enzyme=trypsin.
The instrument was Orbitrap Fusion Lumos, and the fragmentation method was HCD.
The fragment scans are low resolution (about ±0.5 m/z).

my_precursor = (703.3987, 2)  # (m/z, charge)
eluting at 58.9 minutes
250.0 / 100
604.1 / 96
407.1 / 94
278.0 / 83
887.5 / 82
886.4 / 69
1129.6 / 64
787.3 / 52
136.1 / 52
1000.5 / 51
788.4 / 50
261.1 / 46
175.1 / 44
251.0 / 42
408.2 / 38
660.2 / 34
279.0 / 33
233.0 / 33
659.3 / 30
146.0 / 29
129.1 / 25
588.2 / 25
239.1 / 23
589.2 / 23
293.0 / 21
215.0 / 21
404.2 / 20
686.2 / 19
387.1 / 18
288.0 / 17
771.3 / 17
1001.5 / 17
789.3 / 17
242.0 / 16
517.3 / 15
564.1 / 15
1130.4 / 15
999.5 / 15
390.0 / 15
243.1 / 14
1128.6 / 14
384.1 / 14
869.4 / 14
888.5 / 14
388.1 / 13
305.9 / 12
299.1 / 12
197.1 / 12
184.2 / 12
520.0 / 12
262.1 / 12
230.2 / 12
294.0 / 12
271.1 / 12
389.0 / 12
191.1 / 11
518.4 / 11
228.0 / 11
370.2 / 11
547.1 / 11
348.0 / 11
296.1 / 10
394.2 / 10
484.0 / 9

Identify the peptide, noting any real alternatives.
NYEIVQAAITKR
Posterior probability: 99%

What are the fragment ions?
- y1 +R, 175.1
- y3 +TK, 404.2
- y4 +I, 517.3
- y5 +A, 588.2
- y6 +A, 659.3
- y7 +Q, 787.3
- y7++, 394.2
- y8 +V, 886.4
- y9 +I, 999.5
- y10 +E, 1128.6
- b2 +NY, 278.0
- b3 +E, 407.1
- b4 +I, 520.0
- y3-NH3, 387.1
- y8-NH3, 869.4
- b2-NH3, 261.1
- b3-NH3, 390.0
- a2, 250.0
- imm. Y, 136.1

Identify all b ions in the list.
b2, b3 and b4.

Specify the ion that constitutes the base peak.
You are looking at a2 at m/z 250.0, which corresponds to the first 2 residues (NY), charge 1+, minus CO.